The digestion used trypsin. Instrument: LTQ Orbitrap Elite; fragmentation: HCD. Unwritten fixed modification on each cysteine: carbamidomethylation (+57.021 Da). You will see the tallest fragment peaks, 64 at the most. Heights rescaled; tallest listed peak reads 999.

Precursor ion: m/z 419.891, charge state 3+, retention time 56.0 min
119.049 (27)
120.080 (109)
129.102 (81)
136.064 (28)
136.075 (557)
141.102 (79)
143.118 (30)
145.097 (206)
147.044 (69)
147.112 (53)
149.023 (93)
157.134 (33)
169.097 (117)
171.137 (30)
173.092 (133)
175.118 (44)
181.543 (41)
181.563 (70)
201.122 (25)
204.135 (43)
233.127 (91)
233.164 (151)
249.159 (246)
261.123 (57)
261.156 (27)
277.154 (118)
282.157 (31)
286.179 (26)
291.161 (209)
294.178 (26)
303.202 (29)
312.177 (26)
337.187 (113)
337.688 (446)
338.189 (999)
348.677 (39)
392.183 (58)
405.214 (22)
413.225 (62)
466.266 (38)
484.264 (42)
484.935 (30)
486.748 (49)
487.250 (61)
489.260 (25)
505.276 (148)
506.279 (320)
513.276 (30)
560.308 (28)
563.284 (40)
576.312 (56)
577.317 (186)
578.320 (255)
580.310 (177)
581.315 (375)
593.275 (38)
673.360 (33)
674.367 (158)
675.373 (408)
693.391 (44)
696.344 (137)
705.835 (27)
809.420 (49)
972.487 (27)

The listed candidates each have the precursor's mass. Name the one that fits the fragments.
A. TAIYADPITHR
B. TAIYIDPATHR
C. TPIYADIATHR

Candidate B: TAIYIDPATHR. b and y ions matched to peaks: 9 for A, 14 for B and 4 for C.

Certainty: 99%
Annotation:
136.08	imm(Y)
581.32	y5
291.16	y5++
145.10	a2
696.34	y6
173.09	b2
413.23	y3
487.25	y8++ isotope
392.18	int YID
486.75	y8++
809.42	y7
175.12	y1
484.26	y4
348.68	y6++
282.16	y5-H2O++
972.49	y8
286.18	b3
312.18	y2
405.21	y7++